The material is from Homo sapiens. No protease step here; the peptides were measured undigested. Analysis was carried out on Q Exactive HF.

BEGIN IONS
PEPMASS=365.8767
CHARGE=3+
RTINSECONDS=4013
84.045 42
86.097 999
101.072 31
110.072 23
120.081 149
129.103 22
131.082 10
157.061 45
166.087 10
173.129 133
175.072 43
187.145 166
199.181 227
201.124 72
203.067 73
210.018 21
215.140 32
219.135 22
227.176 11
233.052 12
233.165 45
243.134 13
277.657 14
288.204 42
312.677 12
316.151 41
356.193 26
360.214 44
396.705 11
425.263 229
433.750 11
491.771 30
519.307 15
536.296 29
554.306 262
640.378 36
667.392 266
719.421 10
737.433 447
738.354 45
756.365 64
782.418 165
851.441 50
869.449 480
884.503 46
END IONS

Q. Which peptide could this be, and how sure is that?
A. LISDLEHRL (very high)

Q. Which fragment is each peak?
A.
288.204: y2
425.263: y3
554.306: y4
277.657: y4 2+
667.392: y5
782.418: y6
869.449: y7
491.771: y8 2+
227.176: b2
536.296: y4-H2O
851.441: y7-H2O
199.181: a2
173.129: int(IS-CO)
175.072: int(SD-CO)
201.124: int(IS)
203.067: int(SD)
215.140: int(LE-CO)
243.134: int(LE)
316.151: int(ISD)
84.045: Imm-E-H2O
86.097: Imm-L/I
110.072: Imm-H

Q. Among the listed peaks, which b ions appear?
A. b2.